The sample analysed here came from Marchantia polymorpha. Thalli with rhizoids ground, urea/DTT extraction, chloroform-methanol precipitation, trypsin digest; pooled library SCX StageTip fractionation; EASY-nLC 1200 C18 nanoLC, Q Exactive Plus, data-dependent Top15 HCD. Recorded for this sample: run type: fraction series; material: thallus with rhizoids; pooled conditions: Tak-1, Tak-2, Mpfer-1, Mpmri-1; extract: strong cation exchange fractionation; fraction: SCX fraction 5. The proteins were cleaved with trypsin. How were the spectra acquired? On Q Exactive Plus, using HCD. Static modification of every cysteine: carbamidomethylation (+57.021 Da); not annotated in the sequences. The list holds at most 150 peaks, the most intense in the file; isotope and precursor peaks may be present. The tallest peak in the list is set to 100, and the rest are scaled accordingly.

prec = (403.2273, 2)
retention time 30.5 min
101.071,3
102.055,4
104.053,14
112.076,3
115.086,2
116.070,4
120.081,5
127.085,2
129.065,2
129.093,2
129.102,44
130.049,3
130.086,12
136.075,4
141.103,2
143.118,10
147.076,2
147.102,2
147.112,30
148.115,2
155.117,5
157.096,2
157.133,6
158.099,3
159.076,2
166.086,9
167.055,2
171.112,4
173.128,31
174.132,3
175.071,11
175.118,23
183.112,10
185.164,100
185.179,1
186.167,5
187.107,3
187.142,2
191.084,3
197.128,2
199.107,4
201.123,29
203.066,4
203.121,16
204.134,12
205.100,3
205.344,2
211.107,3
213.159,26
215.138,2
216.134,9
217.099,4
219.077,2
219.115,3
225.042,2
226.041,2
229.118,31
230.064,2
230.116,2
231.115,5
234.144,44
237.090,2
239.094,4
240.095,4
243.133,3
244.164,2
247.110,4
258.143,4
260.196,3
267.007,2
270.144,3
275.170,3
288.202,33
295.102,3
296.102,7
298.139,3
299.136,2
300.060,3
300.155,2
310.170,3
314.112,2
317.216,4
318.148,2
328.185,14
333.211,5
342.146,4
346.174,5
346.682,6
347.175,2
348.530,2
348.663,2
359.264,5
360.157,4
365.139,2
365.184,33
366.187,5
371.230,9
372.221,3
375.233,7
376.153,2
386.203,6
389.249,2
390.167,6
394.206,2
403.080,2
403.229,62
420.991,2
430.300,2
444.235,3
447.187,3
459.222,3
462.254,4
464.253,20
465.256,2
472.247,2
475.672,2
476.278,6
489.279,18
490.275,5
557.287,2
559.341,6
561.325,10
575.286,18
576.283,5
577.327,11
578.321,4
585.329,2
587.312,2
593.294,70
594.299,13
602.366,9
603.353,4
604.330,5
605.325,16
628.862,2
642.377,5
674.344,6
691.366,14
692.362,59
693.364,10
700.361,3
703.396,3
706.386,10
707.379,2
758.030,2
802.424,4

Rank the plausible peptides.
IVEVMSK (99%)

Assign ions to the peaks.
[(102.06, "E immonium"), (104.05, "M immonium"), (129.10, "y1-18"), (130.09, "y1-17"), (147.11, "y1"), (148.12, "y1 13C"), (185.16, "a2"), (186.17, "a2 13C"), (191.08, "MS-28 internal"), (201.12, "VE-28 internal"), (203.12, "VM-28 internal"), (211.11, "VE-18 internal"), (213.16, "b2"), (216.13, "y2-18"), (219.08, "MS internal"), (229.12, "VE internal"), (231.12, "VM internal"), (234.14, "y2"), (318.15, "VMS internal"), (328.19, "VEV internal"), (342.15, "EVM-18 internal"), (346.68, "y6^2"), (347.18, "y3-18"), (360.16, "EVM internal"), (365.18, "y3"), (366.19, "y3 13C"), (403.23, "precursor^2"), (447.19, "EVMS internal"), (464.25, "y4"), (465.26, "y4 13C"), (575.29, "y5-18"), (593.29, "y5"), (594.30, "y5 13C"), (692.36, "y6"), (693.36, "y6 13C")]

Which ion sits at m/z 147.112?
The annotation at m/z 147.112 is y1, which stands for the last residue (K), charge 1+.

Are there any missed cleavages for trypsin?
No missed cleavages.

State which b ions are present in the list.
b2.

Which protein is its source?
Uncharacterized protein (Mp_1g01130, A0AAF6AK76), residues 554 to 560 (other genes whose proteins hold it: 1).